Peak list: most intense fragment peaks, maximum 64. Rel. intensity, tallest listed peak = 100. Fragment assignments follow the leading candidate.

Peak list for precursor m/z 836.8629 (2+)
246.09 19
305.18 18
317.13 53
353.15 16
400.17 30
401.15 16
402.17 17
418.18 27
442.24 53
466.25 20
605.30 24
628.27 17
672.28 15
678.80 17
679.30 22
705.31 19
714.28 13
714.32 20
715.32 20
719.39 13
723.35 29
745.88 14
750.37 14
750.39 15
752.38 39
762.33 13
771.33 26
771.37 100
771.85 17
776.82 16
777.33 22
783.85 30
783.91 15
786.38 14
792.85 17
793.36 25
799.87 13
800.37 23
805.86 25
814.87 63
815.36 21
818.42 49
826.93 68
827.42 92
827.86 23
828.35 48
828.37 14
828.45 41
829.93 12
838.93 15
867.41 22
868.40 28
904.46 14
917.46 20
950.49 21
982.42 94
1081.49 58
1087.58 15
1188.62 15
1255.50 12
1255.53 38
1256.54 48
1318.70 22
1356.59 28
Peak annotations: y8 (982.42); y9 (1081.49); y4 (442.24); b3 (317.13); y10 isotope (1256.54); precursor-NH3++ (828.35); y6 (752.38); y10 (1255.53); b4-H2O (400.17); y11 (1356.59); b4 (418.18); y13++ (771.33); y5 (605.30); precursor-H2O++ (827.86); y7 (867.41); y11++ isotope (679.30); y12++ (714.32); y12-H2O++ (705.31); b2 (246.09); y3 (305.18); y10++ (628.27); y11++ (678.80); b4-NH3 (401.15); y13-H2O++ (762.33)
Best match: MNATC[+71.0371]VDDFYHGTK
Estimated confidence: secure, 99%
Alternative assignments: none
Monoisotopic mass: 1671.7021 Da
Intensity explained: 43%
Bond coverage: 11 of 13
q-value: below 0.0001
Neutral mass: 1671.711 Da
Cleavage: one end was not made by the enzyme
Order not shown by the fragments: G12-K14

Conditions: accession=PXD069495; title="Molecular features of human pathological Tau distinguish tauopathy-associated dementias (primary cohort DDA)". organism=Homo sapiens. Sample conditions: material: cerebral cortex; clinical group: chronic traumatic encephalopathy; extract: sarkosyl-insoluble fraction. The sample was digested using trypsin. MS instrument: timsTOF Pro.